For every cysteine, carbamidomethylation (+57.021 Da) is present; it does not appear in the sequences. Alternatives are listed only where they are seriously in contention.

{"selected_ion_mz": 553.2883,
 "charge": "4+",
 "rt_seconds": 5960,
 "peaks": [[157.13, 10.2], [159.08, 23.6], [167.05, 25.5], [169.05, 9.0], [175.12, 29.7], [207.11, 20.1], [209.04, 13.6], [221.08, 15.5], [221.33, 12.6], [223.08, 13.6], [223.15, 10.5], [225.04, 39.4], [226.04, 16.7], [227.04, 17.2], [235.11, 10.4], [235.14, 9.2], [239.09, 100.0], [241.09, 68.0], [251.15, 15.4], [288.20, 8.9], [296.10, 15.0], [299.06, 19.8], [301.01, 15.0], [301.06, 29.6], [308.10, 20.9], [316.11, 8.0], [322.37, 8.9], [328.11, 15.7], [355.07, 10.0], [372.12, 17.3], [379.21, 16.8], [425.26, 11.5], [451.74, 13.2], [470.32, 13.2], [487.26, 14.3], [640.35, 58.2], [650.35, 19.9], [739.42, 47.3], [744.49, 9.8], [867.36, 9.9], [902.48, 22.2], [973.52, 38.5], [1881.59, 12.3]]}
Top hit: SALQHLPDDFIAYVSQHLR
Conf.: confident, 99%
Molecular formula: C100H152N28O29
Theoretical neutral mass: 2209.1280 Da
Intensity explained: 35%
Bonds covered: 9 of 18
From protein: TnsA endonuclease (NITMOv2_0120, A0A0K2G6K3)
Protein positions: 189-207
Observed mass: 2209.124 Da
Residues the ladder does not order: S1-A2, L3-L6, P7-I11, S15-Q16
Fragment ions: b(2)+ at 159.08; y(1)+ at 175.12; y(2)+ at 288.20; int(PDD) at 328.11; int(LQH) at 379.21; y(3)+ at 425.26; y(7)++ at 451.74; y(8)++ at 487.26; y(5)+ at 640.35; b(6)+ at 650.35; y(6)+ at 739.42; y(7)+ at 902.48; y(8)+ at 973.52

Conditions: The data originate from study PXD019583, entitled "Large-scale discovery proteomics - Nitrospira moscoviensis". Sample from Nitrospira moscoviensis. Recorded for this sample: run type: fraction series; strain: M-1; genome: NZ_CP011801.1; material: cells; medium: NOB mineral salts medium with nitrite; setting: membrane bioreactor, steady state; extract: soluble protein fraction, high pH reversed-phase fractionated; fraction: high pH fraction 8. Proteolysis: trypsin. The mass spectrometer used for acquisition was Q Exactive.